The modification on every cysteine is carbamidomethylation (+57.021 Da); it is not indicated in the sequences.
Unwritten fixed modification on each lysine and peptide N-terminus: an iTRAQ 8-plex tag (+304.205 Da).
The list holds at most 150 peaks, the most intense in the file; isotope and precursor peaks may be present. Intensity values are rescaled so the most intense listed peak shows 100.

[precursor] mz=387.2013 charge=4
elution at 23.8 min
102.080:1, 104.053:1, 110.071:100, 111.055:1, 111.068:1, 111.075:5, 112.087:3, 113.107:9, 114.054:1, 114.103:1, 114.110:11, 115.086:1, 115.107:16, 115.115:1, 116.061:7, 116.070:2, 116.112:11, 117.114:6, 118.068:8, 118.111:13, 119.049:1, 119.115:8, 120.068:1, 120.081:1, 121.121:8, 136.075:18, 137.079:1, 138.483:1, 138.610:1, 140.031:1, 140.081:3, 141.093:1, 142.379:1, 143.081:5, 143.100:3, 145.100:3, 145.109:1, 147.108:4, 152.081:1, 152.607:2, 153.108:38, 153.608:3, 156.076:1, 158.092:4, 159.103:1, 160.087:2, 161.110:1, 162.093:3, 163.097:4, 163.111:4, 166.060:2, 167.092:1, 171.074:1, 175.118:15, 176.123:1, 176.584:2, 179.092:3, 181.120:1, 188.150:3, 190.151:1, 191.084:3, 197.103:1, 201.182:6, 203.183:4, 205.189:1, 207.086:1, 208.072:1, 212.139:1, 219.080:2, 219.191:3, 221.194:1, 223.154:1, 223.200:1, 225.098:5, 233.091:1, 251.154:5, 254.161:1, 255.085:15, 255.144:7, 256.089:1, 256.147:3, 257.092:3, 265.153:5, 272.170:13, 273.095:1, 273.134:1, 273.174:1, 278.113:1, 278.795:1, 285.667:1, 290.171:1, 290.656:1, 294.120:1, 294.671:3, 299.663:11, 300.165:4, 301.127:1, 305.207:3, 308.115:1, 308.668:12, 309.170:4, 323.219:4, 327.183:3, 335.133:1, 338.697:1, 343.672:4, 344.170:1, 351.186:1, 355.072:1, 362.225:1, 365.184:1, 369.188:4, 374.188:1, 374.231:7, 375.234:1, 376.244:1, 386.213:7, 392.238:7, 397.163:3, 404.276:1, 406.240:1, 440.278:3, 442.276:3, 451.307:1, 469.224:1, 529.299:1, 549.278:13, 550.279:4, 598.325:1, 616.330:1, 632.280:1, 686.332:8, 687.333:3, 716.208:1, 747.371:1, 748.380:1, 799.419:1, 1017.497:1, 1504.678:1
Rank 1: SHSMIHYNPR (prob. 99%)
Modifications: only the fixed ones
Chemical formula: C60[13C]7H104N21[15N]O18S
Precursor mass error: -4.1 ppm
Matched intensity: 61%
Bonds covered: 8 of 9
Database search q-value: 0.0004
Protein's organism: Homo sapiens
Precursor neutral mass: 1544.776 Da
Residues whose order the peaks leave open: Y7-N8
Ion assignments: 110.071 [imm(H)]; 136.075 [imm(Y)]; 115.107 [tag reporter]; 175.118 [y1]; 549.278 [y4]; 118.111 [tag reporter]; 272.170 [y2]; 308.668 [b3^2]; 299.663 [b3-H2O^2]; 116.112 [tag reporter]; 114.110 [tag reporter]; 113.107 [tag reporter]; 119.115 [tag reporter]; 121.121 [tag reporter]; 686.332 [y5]; 255.144 [y2-NH3]; 392.238 [b1]; 117.114 [tag reporter]; 265.153 [b2^2]; 225.098 [int HS]; 111.075 [imm(H)+i]; 343.672 [y5^2]; 550.279 [y4+i]; 309.170 [b3^2+i]; 158.092 [y1-NH3]; 300.165 [b3-H2O^2+i]; 369.188 [y3-NH3]; 687.333 [y5+i]; 191.084 [int SM-CO]; 112.087 [imm(R-NH3)]; 219.080 [int SM]; 301.127 [int HY]; 616.330 [b3]; 273.174 [y2+i]; 197.103 [int HS-CO]; 273.134 [int HY-CO]; 1017.497 [y8]; 529.299 [b2]; 114.103 [tag reporter]; 365.184 [b4-H2O^2]; 137.079 [imm(Y)+i]; 115.115 [tag reporter]; 799.419 [y6]; 278.113 [int YN]; 747.371 [b4]; 748.380 [b4+i]; 104.053 [imm(M)]; 598.325 [b3-H2O]; 254.161 [y2-H2O]; 207.086 [int HS-H2O]; 374.188 [b4^2]; 176.123 [y1+i]

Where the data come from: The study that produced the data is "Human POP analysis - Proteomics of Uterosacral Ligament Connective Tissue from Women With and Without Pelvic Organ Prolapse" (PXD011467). Taxon: Homo sapiens. Conditions of this sample: material: uterosacral ligament connective tissue. Cleaved with trypsin. The data come from Q Exactive.